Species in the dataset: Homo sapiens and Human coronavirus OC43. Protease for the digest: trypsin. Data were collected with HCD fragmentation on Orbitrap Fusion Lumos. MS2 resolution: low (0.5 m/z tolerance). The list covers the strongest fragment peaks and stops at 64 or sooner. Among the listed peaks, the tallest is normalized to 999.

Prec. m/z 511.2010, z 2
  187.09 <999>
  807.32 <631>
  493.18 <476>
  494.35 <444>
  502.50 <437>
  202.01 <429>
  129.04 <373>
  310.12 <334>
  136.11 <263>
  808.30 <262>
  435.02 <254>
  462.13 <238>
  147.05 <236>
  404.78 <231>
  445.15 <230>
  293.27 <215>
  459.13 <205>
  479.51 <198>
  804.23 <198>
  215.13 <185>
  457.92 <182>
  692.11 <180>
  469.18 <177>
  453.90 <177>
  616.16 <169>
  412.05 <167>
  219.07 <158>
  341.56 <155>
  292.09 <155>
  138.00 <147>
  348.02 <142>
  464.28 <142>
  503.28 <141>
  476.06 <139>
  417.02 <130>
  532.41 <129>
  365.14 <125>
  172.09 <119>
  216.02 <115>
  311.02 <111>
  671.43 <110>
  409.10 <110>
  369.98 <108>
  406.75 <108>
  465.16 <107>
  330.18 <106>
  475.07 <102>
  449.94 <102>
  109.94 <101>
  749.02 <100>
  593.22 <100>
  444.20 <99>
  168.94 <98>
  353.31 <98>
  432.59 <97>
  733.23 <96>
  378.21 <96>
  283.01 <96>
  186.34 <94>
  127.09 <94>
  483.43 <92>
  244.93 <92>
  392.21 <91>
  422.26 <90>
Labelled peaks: 147.05 = y1, 462.13 = y4, 692.11 = y6, 807.32 = y7, 215.13 = b2, 330.18 = b3, 129.04 = y1-H2O, 187.09 = a2, 445.15 = b4 or y4-NH3, 502.50 = precursor-H2O²⁺, 808.30 = y7 isotope
Best match: DVDDDGEEK (prob. 99%)
Mods: none
Formula: C39H60N10O22
Theoretical neutral mass: 1020.3884 Da
Precursor mass error: -0.9 ppm
Share of listed intensity explained: 32%
Bonds covered: 4 of 8
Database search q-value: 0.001
Taxon: Homo sapiens
Stretches of unproven order: D1-V2, G6-E8